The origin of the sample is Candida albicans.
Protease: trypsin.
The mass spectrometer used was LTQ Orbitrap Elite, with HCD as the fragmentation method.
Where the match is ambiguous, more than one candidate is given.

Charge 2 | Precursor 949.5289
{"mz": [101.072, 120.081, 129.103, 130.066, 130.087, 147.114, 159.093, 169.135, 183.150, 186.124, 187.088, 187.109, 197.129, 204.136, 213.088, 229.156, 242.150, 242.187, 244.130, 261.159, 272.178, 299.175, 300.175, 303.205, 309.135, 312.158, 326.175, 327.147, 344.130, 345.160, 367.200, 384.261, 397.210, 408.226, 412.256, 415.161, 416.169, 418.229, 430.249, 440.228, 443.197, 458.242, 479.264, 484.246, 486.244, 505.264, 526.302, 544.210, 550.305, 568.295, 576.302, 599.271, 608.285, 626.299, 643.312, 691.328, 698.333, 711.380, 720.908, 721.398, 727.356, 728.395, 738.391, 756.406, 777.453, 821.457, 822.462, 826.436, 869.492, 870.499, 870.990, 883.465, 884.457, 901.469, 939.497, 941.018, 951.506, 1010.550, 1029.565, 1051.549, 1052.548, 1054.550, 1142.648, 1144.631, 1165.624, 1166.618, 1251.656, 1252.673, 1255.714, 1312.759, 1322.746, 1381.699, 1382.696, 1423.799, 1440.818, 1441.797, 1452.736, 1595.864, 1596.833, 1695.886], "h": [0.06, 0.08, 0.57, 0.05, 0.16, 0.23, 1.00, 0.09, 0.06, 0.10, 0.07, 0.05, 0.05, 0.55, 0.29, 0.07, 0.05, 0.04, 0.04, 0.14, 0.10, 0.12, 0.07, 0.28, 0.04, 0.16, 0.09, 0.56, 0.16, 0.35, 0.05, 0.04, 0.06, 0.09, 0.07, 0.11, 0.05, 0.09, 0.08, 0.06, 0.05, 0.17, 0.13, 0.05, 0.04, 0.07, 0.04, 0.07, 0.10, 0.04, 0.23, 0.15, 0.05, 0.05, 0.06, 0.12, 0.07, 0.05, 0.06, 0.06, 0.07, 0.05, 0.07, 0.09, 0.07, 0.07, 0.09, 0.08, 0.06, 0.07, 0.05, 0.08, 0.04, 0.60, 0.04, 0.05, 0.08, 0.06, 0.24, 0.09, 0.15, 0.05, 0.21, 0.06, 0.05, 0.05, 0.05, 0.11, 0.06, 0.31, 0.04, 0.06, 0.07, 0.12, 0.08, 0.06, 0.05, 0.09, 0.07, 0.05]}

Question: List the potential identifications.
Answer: GTWLQGLLKPIDASDVGK - 99%

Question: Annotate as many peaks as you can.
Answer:
  101.072 imm. Q
  129.103 y1-H2O
  130.087 y1-NH3
  147.114 y1
  159.093 imm. W
  186.124 y2-H2O
  187.109 y2-NH3
  204.136 y2
  242.150 internal LQ
  242.187 internal LK
  272.178 internal WL-CO
  299.175 internal LQG
  300.175 internal WL
  303.205 y3
  326.175 internal PID
  327.147 b3-H2O
  345.160 b3
  397.210 internal PIDA
  412.256 internal LQGL
  418.229 y4
  430.249 a4
  440.228 b4-H2O
  458.242 b4
  484.246 internal PIDAS
  505.264 y5
  568.295 b5-H2O
  576.302 y6
  599.271 internal PIDASD
  626.299 b6-NH3
  691.328 y7
  720.908 y14^2
  738.391 b7-H2O
  756.406 b7
  777.453 y15^2
  869.492 b8
  870.499 y16^2
  883.465 y9-H2O
  901.469 y9
  941.018 precursor-NH3^2
  1029.565 y10
  1142.648 y11
  1312.759 y13
  1322.746 b12
  1423.799 y14-NH3
  1440.818 y14
  1595.864 b15

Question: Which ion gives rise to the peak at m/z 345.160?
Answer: The ion observed at m/z 345.160 is b3. It represents the first 3 residues (GTW), charge 1+.

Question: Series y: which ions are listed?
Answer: y1, y2, y3, y4, y5, y6, y7, y9, y10, y11, y13, y14, y15 and y16.

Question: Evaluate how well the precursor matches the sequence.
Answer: By calculation the m/z is 949.5227, which means an error of +6.5 ppm.